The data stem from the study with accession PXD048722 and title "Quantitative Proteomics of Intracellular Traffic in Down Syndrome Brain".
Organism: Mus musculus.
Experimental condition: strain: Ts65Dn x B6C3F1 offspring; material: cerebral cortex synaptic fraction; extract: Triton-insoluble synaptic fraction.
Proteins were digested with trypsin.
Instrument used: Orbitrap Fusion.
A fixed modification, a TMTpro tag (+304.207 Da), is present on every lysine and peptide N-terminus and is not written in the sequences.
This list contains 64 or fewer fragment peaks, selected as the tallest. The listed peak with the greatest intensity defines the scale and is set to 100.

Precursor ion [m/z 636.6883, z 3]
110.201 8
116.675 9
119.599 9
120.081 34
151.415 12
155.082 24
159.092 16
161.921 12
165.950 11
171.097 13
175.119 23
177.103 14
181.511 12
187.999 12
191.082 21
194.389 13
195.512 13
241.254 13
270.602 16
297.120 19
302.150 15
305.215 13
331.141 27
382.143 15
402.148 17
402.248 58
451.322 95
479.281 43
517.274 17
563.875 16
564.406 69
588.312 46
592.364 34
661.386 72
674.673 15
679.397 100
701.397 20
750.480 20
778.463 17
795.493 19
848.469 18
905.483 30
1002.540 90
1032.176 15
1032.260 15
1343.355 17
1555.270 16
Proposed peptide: SSLSVQPGFLADLNR [99%]
Intensity explained: 53%; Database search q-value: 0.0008; Protein: Ras association (RalGDS/AF-6) and pleckstrin homology domains 1 (Raph1, F2Z3U3); Location: 1172-1186; Taxon: Mus musculus
Assignments: b4+ 679.397, y9+ 1002.540, b4-H2O+ 661.386, y3+ 402.248, y5+ 588.312, b2+ 479.281, b3+ 592.364, imm F 120.081, y8+ 905.483, internal-PG 155.082, y1+ 175.119, y6+ 701.397, y7+ 848.469, y4+ 517.274, b5+ 778.463, internal-PGF 302.150, intact tag 305.215